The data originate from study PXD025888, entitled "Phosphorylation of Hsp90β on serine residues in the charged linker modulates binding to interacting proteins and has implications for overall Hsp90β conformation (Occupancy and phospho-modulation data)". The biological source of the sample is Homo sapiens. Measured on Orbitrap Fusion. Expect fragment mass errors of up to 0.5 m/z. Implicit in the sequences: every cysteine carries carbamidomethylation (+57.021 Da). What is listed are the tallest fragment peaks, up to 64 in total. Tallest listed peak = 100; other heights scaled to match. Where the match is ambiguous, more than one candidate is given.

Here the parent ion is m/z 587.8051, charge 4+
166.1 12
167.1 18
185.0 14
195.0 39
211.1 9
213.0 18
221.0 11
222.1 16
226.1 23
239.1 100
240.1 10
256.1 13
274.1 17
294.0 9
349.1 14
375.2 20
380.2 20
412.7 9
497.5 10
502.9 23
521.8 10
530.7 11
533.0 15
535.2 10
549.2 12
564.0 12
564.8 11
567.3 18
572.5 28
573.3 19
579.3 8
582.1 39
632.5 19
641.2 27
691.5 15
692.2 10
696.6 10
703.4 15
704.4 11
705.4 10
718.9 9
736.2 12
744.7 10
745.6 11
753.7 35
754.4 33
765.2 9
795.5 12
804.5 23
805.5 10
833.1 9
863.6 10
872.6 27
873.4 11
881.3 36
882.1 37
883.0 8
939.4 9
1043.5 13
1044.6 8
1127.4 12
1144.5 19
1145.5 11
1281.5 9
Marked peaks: a2 = 211.1 | b2-H2O = 221.0 | b2 = 239.1 | b3 = 375.2 | y3 = 380.2 | y10^2 = 573.3 | b16^3 or y16-H2O^3 = 582.1 | y11^2 = 641.2 | y6 = 703.4 | y13^2 = 753.7 | y14^2 = 804.5 | y15^2 = 833.1 | y16^2 = 881.3 | y9 = 1043.5 | y9+i = 1044.6 | y10 = 1144.5 | y10+i = 1145.5 | y11 = 1281.5
Plausible peptides:
* THK(+8.01)PDPGTPQHTSSR(+10.01)PPEPQK(+8.01) 0.99
Monoisotopic mass: 2347.1879 Da